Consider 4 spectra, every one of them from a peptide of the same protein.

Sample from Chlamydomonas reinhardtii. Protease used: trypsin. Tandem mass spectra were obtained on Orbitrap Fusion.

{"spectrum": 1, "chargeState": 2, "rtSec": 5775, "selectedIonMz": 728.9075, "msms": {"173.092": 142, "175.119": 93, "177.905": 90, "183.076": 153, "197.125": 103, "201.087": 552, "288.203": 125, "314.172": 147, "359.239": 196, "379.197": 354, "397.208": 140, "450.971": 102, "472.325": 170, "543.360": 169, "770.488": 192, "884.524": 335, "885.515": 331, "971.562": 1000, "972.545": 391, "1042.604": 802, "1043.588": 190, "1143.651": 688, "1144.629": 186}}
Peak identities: y1+ (175.119); y2+ (288.203); y3+ (359.239); y4+ (472.325); y5+ (543.360); y7+ (770.488); y8+ (884.524); y9+ (971.562); y10+ (1042.604); y11+ (1143.651); b2+ (201.087); b3+ (314.172); b2-H2O+ (183.076); b4-H2O+ (397.208); a2+ (173.092)
First choice: EALTASNNLALALR 99%

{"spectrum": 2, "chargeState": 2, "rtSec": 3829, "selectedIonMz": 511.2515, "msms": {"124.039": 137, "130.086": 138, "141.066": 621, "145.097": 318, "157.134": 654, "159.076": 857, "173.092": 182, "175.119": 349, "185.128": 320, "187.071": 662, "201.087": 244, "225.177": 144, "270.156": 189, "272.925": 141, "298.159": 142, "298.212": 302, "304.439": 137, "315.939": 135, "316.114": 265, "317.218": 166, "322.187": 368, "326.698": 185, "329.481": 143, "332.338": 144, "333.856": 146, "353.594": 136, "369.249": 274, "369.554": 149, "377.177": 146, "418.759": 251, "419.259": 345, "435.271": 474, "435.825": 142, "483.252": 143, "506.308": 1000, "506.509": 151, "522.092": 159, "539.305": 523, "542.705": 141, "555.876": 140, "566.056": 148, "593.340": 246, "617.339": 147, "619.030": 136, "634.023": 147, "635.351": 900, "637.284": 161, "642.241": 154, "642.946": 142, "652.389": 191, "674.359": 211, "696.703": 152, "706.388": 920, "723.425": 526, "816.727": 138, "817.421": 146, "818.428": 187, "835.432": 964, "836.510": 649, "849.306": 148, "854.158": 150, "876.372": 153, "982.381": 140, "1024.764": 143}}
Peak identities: y1+ (175.119); y2+ (322.187); y3+ (435.271); y4+ (506.308); y5+ (635.351); y6+ (706.388); y7+ (835.432); b2+ (187.071); b3+ (316.114); y5-H2O+ (617.339); y7-H2O+ (817.421); a2+ (159.076)
First choice: GEEAEALFR 99%

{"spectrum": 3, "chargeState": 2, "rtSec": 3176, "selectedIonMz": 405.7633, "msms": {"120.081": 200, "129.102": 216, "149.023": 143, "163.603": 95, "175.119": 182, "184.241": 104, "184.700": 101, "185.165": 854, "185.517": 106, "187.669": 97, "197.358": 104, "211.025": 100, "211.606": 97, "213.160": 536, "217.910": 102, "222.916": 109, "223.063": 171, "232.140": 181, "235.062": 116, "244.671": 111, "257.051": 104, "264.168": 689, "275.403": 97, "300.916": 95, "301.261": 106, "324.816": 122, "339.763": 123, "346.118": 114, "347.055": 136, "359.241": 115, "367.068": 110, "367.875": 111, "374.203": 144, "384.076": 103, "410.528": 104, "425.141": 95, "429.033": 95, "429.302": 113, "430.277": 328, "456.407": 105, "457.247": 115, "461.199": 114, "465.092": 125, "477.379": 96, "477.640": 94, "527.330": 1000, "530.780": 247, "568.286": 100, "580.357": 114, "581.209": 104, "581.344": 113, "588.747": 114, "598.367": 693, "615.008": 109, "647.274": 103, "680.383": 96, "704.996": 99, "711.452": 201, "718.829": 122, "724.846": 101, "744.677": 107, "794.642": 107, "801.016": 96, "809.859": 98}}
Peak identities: y1+ (175.119); y3+ (359.241); y4+ (430.277); y5+ (527.330); y5++ (264.168); y6+ (598.367); y7+ (711.452); b2+ (213.160); y6-NH3+ (581.344); a2+ (185.165)
First choice: VLAPALAR 99%

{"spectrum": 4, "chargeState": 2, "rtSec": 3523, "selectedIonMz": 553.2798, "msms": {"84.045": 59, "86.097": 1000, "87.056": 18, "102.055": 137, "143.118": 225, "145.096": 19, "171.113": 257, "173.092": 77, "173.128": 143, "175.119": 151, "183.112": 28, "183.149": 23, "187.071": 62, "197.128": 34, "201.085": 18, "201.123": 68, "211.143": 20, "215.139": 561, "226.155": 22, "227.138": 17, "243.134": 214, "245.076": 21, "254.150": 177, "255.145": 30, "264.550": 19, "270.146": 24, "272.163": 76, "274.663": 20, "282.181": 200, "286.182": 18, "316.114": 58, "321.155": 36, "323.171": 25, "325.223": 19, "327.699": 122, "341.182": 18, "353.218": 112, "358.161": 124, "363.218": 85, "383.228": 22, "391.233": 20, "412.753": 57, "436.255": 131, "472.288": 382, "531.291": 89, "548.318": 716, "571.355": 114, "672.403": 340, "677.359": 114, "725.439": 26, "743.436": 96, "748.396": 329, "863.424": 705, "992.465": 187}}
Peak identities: y1+ (175.119); y4+ (548.318); y4++ (274.663); y5+ (677.359); y6+ (748.396); y7+ (863.424); y8+ (992.465); b2+ (243.134); b3+ (358.161); y2-NH3+ (321.155); y4-NH3+ (531.291); a2+ (215.139); internal AE-CO (173.092); internal PL-CO (183.149); internal DA (187.071); internal AE (201.085); internal PL (211.143); internal ED (245.076); internal EDA (316.114); E-H2O immonium (84.045); L/I immonium (86.097); E immonium (102.055)
First choice: LEDAEPLYR 99%

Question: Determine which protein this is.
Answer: Uncharacterized protein (CHLRE_12g495250v5, A0A2K3D212).

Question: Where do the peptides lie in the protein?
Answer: VLAPALAR (130-137), GEEAEALFR (396-404), EALTASNNLALALR (504-517), LEDAEPLYR (564-572).

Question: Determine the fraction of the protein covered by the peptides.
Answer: Residue count: 40 covered of 730 total (5%).